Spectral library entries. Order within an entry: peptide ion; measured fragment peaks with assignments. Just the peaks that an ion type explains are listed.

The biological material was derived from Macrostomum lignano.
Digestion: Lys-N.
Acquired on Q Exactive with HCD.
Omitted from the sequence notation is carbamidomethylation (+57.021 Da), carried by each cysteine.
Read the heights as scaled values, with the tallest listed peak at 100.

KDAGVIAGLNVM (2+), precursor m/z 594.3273
[104.05, 35] <imm. M>
[150.06, 100] <y1>
[226.12, 12] <b2-H2O>
[228.13, 41] <int(AGV)>
[242.15, 18] <int(IAG)>
[244.09, 11] <int(DAG)>
[244.13, 29] <b2>
[249.13, 48] <y2>
[285.16, 38] <int(GLN)>
[315.17, 24] <b3>
[328.19, 19] <b7 2+>
[341.22, 11] <int(AGVI)>
[343.16, 20] <int(DAGV)>
[356.19, 27] <int(AGLN)>
[356.70, 12] <b8 2+>
[372.19, 10] <b4>
[384.22, 10] <int(GLNV)>
[443.26, 18] <a5>
[453.25, 10] <b5-H2O>
[471.26, 57] <b5>
[556.35, 18] <a6>
[584.34, 44] <b6>
[655.38, 37] <b7>
[712.40, 90] <b8>
[825.48, 57] <b9>
[922.50, 20] <b10-NH3>
[939.53, 89] <b10>
Probability: 99%

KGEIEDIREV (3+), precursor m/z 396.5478
[101.11, 6] <a1>
[102.06, 96] <imm. E>
[112.09, 9] <imm. R-NH3>
[118.09, 8] <y1>
[169.10, 21] <b2-NH3>
[186.12, 16] <b2>
[215.14, 7] <int(EI-CO)>
[229.12, 16] <y2-H2O>
[243.13, 6] <int(EI)>
[270.19, 8] <int(IR)>
[297.16, 25] <b3-H2O>
[298.14, 8] <b3-NH3>
[315.17, 44] <b3>
[385.22, 16] <y3-H2O>
[386.20, 15] <y3-NH3>
[400.26, 42] <a4>
[403.23, 79] <y3>
[410.24, 14] <b4-H2O>
[428.25, 73] <b4>
[516.31, 100] <y4>
[557.29, 8] <b5>
[613.33, 6] <y5-H2O>
[631.34, 77] <y5>
[654.31, 6] <b6-H2O>
[672.32, 15] <b6>
[742.37, 20] <y6-H2O>
Probability: 99%